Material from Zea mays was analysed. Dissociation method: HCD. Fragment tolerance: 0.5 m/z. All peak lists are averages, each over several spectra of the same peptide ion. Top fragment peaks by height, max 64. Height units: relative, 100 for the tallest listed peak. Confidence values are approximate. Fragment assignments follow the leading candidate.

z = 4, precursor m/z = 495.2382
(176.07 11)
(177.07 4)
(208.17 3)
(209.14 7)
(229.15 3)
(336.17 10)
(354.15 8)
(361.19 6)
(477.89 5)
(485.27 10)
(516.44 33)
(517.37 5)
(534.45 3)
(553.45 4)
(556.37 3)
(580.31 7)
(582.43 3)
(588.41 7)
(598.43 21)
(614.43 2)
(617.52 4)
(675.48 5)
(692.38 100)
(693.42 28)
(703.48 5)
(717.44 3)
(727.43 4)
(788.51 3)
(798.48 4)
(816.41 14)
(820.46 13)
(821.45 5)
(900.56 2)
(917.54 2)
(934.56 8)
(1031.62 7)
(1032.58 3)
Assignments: 692.38 [y6] | 820.46 [y7] | 934.56 [y8] | 1031.62 [y9] | 516.44 [y9^2] | 617.52 [y11^2] | 354.15 [b3] | 485.27 [b4] | 598.43 [b5] | 816.41 [b7] | 917.54 [y8-NH3] | 336.17 [b3-H2O] | 727.43 [b6-H2O] | 798.48 [b7-H2O] | 717.44 [a6] | 693.42 [y6+i] | 821.45 [y7+i] | 1032.58 [y9+i]
Putative peptide: EHSMIFAMPNKPGEFSR (prob. 99%)
Modified residues: none | Elemental formula: C87H132N24O25S2 | Theoretical neutral mass: 1976.9237 Da | Share of listed intensity explained: 76% | Bonds covered: 9 of 16 | Source protein: 15-cis-phytoene desaturase, chloroplastic/chromoplastic (PDS1, P49086) | Taxon: Zea mays